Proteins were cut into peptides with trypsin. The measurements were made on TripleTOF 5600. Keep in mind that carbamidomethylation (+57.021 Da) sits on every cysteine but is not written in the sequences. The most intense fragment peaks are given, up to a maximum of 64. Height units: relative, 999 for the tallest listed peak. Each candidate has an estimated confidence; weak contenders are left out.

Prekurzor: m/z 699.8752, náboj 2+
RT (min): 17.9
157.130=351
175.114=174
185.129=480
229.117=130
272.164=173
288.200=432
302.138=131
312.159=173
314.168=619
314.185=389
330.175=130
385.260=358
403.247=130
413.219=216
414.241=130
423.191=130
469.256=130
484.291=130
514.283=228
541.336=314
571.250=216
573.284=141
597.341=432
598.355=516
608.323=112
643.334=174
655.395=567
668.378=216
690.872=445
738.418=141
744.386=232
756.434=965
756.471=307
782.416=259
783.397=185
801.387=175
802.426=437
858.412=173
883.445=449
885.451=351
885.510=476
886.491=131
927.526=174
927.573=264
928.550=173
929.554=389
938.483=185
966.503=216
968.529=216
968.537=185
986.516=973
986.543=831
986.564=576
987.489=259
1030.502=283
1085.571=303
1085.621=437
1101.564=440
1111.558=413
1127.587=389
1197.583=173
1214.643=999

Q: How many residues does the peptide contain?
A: 14 residues in total.

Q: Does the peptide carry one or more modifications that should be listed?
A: None to report.

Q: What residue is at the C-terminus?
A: That is arginine (R).

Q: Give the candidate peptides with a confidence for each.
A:
1) AIEVTETGGPGVLR | 90%

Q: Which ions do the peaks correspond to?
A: y1 (175.114), y2 (288.200), y5 (541.336), y6 (598.355), y7 (655.395), y8 (756.434), y10 (986.516), y11 (1085.571), y12 (1214.643), b2 (185.129), b3 (314.168), b5 (514.283), b6 (643.334), b7 (744.386), b8 (801.387), b9 (858.412), b12 (1111.558), y8-18 (738.418), y10-18 (968.529), y12-17 (1197.583), b8-18 (783.397), a2 (157.130), prec-18^2+ (690.872), internal-EV (229.117)

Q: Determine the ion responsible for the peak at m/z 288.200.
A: At m/z 288.200: y2, corresponding to the last 2 residues (LR), charge 1+.

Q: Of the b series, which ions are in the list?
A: b2, b3, b5, b6, b7, b8, b9 and b12.